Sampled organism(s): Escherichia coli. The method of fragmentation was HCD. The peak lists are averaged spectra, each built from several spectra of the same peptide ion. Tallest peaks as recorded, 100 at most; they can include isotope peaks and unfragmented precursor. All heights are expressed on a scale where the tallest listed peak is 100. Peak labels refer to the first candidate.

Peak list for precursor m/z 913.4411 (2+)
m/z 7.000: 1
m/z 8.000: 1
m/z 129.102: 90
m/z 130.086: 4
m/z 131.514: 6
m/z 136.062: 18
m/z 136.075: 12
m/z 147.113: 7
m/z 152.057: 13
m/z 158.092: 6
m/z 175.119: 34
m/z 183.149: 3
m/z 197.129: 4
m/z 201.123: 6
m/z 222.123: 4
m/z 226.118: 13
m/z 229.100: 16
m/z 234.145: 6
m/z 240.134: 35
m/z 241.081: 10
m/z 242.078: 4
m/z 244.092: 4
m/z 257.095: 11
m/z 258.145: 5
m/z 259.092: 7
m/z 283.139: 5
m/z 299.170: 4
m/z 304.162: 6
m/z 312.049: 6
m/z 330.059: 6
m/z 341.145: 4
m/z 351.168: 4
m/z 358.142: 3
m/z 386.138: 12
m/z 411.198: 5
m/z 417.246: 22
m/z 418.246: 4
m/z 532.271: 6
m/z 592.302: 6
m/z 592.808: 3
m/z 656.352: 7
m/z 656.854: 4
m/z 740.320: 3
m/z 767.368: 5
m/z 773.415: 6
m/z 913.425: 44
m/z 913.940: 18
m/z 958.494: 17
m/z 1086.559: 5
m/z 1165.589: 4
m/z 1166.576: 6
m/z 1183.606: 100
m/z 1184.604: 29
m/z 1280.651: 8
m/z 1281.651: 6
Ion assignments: 175.119 [y1]; 304.162 [y2]; 417.246 [y3]; 532.271 [y4]; 773.415 [y6]; 958.494 [y8]; 1086.559 [y9]; 1183.606 [y10]; 592.302 [y10^2]; 656.352 [y11^2]; 257.095 [b2]; 386.138 [b3]; 158.092 [y1-NH3]; 1165.589 [y10-H2O]; 229.100 [a2]; 358.142 [a3]; 226.118 [PQ internal]; 240.134 [EK-H2O internal]; 241.081 [EE-H2O internal]; 244.092 [QD internal]; 258.145 [EK internal]; 259.092 [EE internal]; 283.139 [PQG internal]; 299.170 [GQL internal]; 411.198 [PQGQ internal]; 418.246 [y3 13C]; 592.808 [y10^2 13C]; 656.854 [y11^2 13C]; 1184.604 [y10 13C]
Top candidate: C[Pyro-carbamidomethyl]LEEKPQGQLQDIER
Conf.: 99%
Modifications: cyclised carbamidomethylation on C1
Explained intensity: 57%
Backbone bonds with an ion: 11 of 14
Protein match: ATP-dependent DNA helicase RecQ (recQ, P15043)
Location: 351-365
Protein's organism: Escherichia coli
Residues the ladder does not order: C1-L2, G8-Q9, L10-Q11